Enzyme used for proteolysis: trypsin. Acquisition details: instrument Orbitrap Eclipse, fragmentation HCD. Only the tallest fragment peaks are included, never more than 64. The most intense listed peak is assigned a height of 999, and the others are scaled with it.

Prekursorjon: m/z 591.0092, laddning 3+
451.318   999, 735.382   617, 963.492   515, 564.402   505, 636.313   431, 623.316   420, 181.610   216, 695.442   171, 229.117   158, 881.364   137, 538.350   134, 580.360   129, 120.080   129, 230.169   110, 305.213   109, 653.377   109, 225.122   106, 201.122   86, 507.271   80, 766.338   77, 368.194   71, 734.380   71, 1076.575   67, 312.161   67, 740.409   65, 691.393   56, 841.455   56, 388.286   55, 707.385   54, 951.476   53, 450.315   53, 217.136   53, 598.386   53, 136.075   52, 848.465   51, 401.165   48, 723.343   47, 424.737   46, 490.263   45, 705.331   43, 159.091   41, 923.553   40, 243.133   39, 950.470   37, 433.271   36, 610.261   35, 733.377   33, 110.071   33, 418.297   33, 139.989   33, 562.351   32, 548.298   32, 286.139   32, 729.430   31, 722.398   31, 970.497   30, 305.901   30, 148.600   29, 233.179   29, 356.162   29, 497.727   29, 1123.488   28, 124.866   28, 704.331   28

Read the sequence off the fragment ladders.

Converting the precursor at m/z 591.0092 (3+) to neutral mass gives 1770.006 Da.

y series, read from the C-terminus, starting from water plus a proton (19.018):
y1 451.318: +432.300 = K(+304.21)
y2 564.402: +113.084 = L/I
y3 695.442: +131.040 = M
y5 923.553: +228.111 = a gap that could be D + L/I, or E + V, or M + P
Last y ion to MH+: 847.46 = an unassigned stretch

b series (read from the N-terminus; start 1.007, a proton):
b2 507.271: +506.264 = a gap that could be D + S, after taking off the terminal +304.21
b3 636.313: +129.042 = E
b4 735.382: +99.069 = V
b5 848.465: +113.083 = L/I
b6 963.492: +115.027 = D
b7 1076.575: +113.083 = L/I
Gap between the last b ion and the whole peptide (MH+, less water): 676.43 = an unassigned stretch

Sequence with mass gaps: {506.264}EVLDLMLK(+304.21). L stands for leucine or isoleucine, which have the same mass.

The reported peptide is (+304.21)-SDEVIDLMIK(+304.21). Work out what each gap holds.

506.264: (+304.21)-SD, 506.266 by calculation
The whole peptide comes to 1770.009 Da, against 1770.006 measured.

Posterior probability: 99%
Ion assignments: {"y1": 451.318, "y2": 564.402, "y3": 695.442, "y5": 923.553, "b2": 507.271, "b3": 636.313, "b4": 735.382, "b5": 848.465, "b6": 963.492, "b7": 1076.575, "a4": 707.385, "int EV-CO": 201.122, "int EV": 229.117, "whole tag": 305.213}